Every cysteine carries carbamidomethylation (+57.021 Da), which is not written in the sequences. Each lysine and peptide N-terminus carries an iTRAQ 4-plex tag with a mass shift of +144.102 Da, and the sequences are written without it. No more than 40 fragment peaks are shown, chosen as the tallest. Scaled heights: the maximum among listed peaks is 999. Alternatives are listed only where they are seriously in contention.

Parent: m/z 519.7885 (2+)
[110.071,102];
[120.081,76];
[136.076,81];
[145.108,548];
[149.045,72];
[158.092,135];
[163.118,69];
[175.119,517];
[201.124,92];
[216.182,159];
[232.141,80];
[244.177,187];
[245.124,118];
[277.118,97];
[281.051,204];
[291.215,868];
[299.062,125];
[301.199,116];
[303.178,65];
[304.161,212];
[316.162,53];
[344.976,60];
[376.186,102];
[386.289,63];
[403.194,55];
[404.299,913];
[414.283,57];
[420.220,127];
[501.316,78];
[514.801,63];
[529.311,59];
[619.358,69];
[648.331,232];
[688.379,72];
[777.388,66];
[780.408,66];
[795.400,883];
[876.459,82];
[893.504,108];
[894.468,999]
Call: VFEVSASR
ID confidence: confident
Calculated monoisotopic mass: 1037.5627 Da; Error: -0.3 ppm; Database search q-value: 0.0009; Protein: Leucine--tRNA ligase, cytoplasmic (Lars1, Q8BMJ2); Position in protein: 29-36; Measured neutral mass: 1037.562 Da; Order not fixed by the main ion series: E3-V4, S5-S7
Assigned peaks:
[110.071,102] = n/a;
[120.081,76] = F immonium;
[136.076,81] = n/a;
[145.108,548] = cleaved tag;
[149.045,72] = n/a;
[158.092,135] = y(1)-NH3;
[163.118,69] = n/a;
[175.119,517] = y(1);
[201.124,92] = n/a;
[216.182,159] = a(1);
[232.141,80] = n/a;
[244.177,187] = b(1);
[245.124,118] = y(2)-NH3;
[277.118,97] = n/a;
[281.051,204] = n/a;
[291.215,868] = n/a;
[299.062,125] = n/a;
[301.199,116] = n/a;
[303.178,65] = n/a;
[304.161,212] = n/a;
[316.162,53] = y(3)-NH3;
[344.976,60] = n/a;
[376.186,102] = internal FEV;
[386.289,63] = n/a;
[403.194,55] = y(4)-NH3;
[404.299,913] = n/a;
[414.283,57] = n/a;
[420.220,127] = y(4);
[501.316,78] = n/a;
[514.801,63] = n/a;
[529.311,59] = n/a;
[619.358,69] = b(4);
[648.331,232] = y(6);
[688.379,72] = b(5)-H2O;
[777.388,66] = y(7)-H2O;
[780.408,66] = n/a;
[795.400,883] = y(7);
[876.459,82] = n/a;
[893.504,108] = n/a;
[894.468,999] = n/a

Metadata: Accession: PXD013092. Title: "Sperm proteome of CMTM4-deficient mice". The sample material stems from Mus musculus. Recorded for this sample: material: sperm; itraq mix: Cmtm4 knockout and wild type. Protease used: trypsin. The data come from Q Exactive.